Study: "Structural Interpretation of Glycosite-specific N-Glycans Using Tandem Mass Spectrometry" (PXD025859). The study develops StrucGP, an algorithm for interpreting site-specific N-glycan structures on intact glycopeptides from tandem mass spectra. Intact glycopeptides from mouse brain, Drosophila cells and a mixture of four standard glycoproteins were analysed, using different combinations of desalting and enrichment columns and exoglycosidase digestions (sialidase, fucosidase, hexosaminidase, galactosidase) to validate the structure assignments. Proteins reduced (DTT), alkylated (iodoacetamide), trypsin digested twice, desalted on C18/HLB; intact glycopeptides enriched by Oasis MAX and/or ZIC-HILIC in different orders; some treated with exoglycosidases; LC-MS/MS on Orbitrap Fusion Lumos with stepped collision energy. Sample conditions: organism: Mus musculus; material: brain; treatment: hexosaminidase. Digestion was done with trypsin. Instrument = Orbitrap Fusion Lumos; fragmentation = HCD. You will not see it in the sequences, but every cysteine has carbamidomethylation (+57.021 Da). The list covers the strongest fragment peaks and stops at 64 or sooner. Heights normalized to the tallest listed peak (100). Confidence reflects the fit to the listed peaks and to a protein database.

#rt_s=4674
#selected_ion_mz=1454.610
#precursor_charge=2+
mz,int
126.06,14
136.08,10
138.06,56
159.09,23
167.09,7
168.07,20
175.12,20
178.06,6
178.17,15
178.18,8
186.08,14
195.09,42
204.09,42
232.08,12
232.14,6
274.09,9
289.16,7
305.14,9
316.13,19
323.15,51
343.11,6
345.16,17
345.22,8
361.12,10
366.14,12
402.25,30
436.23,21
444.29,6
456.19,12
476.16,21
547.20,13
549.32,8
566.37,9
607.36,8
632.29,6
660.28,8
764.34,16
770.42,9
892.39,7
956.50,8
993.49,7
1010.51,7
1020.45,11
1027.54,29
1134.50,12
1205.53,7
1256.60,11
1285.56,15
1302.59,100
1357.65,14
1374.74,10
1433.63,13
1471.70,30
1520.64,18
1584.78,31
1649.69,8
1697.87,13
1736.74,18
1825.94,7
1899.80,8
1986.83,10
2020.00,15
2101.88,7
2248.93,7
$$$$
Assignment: WECAIFDSYSESMPANQQSCDLNR 99%
Chemical formula: C121H178N34O44S3; Bond coverage: 18 of 23; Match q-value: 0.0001; Precursor neutral mass: 2907.205 Da
Assignments: [(1302.59, "y11"), (402.25, "y3"), (159.09, "Imm-W"), (476.16, "b3"), (175.12, "y1"), (316.13, "b2"), (1736.74, "y15"), (345.16, "internal CAI"), (764.34, "y6"), (1285.56, "y11-NH3"), (1433.63, "y12"), (547.20, "b4"), (1134.50, "y9"), (1020.45, "y8"), (136.08, "Imm-Y"), (361.12, "internal ECA"), (1986.83, "y17"), (660.28, "b5"), (1899.80, "y16"), (892.39, "y7"), (1205.53, "y10"), (2248.93, "y19"), (289.16, "y2"), (2101.88, "y18"), (343.11, "internal ECA-H2O"), (632.29, "a5")]